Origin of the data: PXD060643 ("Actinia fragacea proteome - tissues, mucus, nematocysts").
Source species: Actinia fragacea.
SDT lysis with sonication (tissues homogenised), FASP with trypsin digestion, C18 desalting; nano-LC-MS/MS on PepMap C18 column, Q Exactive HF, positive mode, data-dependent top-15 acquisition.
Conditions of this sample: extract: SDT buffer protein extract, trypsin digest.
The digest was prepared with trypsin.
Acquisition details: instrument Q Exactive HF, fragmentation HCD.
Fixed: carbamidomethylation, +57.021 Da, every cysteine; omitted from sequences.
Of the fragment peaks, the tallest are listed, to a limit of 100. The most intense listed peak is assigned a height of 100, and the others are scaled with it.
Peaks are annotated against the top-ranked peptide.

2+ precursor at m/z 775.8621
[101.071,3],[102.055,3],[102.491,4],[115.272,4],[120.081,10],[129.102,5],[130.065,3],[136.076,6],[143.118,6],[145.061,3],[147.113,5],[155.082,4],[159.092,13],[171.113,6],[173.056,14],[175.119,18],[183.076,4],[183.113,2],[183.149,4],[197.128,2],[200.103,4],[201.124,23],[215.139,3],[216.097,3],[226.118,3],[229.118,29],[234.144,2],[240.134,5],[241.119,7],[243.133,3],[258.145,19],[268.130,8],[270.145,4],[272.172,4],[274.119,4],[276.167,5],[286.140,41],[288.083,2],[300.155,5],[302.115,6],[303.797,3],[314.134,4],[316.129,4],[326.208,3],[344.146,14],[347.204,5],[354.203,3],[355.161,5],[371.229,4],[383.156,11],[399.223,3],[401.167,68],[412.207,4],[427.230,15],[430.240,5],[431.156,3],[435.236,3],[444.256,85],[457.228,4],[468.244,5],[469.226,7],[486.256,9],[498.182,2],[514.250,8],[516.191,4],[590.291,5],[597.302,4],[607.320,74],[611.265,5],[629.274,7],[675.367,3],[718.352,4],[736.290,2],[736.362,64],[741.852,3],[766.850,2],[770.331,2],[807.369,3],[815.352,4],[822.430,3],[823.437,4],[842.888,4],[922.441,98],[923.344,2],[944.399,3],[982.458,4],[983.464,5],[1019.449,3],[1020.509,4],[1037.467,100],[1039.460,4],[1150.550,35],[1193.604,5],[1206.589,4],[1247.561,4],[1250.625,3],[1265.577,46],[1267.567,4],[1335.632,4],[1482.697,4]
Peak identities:
175.119: y1+
276.167: y2+
347.204: y3+
444.256: y4+
607.320: y5+
736.362: y6+
922.441: y7+
1037.467: y8+
1150.550: y9+
1265.577: y10+
718.352: y12++
173.056: b2+
286.140: b3+
401.167: b4+
514.250: b5+
629.274: b6+
815.352: b7+
944.399: b8+
427.230: y4-NH3+
590.291: y5-NH3+
1019.449: y8-H2O+
1247.561: y10-H2O+
268.130: b3-H2O+
383.156: b4-H2O+
611.265: b6-H2O+
145.061: a2+
258.145: a3+
486.256: a5+
766.850: precursor-H2O++
143.118: int(GL-CO)
171.113: int(GL)
201.124: int(LD-CO)
229.118: int(LD)
270.145: int(PAT)
274.119: int(DW-CO)
302.115: int(DW)
316.129: int(WE)
344.146: int(DLD)
399.223: int(GLDL)
431.156: int(DWE)
457.228: int(LDLD)
102.055: E immonium
136.076: Y immonium
159.092: W immonium
Rank 1: DGLDLDWEYPATR
ID confidence: 0.99
PTMs: none | Formula: C69H99N17O24 | Monoisotopic mass: 1549.7049 Da | Mass error: +3.1 ppm | Backbone bonds with an ion: 12 of 12 | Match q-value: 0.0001 | Source protein: Chitinase-3-like protein 1 (LOC116288313, A0A6P8H3L0) | Protein positions: 133-145